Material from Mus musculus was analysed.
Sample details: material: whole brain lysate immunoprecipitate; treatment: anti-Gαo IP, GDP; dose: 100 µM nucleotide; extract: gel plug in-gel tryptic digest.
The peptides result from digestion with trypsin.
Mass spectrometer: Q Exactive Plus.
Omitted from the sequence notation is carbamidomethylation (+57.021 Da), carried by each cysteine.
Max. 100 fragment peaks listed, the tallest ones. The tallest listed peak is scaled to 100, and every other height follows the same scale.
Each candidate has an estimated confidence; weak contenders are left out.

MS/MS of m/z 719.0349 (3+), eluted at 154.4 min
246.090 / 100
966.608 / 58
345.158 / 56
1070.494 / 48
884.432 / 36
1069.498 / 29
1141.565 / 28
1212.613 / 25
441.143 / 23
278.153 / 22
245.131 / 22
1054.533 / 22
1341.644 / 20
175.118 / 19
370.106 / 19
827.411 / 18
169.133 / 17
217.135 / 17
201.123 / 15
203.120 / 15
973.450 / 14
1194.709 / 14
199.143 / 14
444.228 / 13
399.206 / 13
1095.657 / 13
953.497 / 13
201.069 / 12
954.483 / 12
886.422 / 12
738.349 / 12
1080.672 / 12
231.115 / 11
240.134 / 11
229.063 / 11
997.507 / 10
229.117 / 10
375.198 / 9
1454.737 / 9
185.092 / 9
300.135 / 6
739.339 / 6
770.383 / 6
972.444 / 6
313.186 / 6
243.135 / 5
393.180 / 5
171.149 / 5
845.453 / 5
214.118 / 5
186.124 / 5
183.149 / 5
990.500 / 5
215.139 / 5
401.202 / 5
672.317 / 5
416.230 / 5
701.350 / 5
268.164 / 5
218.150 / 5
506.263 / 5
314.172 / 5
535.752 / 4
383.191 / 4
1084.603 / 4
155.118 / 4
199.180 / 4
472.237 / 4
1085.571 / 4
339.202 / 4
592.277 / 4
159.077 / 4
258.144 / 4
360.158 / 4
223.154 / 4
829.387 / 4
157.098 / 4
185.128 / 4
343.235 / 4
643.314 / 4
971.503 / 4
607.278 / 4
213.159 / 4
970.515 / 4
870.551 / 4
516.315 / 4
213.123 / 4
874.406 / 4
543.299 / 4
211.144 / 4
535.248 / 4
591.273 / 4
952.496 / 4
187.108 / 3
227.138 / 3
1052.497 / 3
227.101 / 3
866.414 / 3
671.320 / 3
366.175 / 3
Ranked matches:
- MNVVVSALEASGLGPSHLDMK [0.99]
Backbone bonds with an ion: 16 of 20
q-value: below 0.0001
Protein match: Huntingtin-associated protein 1 (Hap1, O35668)
Position in protein: 532-552
Matched peaks: b2-NH3 at 229.063; VSA-H2O internal at 240.134; b2 at 246.090; VSA internal at 258.144; LGP internal at 268.164; y2 at 278.153; NVV internal at 313.186; ALE internal at 314.172; b3 at 345.158; LDM internal at 360.158; HLD internal at 366.175; y3 at 393.180; SALE internal at 401.202; a4 at 416.230; b4 at 444.228; y4 at 506.263; b5 at 543.299; y5 at 643.314; y13++ at 671.320; y7 at 827.411; y8-H2O at 866.414; y8 at 884.432; y9 at 997.507; y10 at 1054.533; y11 at 1141.565; y12 at 1212.613; y13 at 1341.644; y14 at 1454.737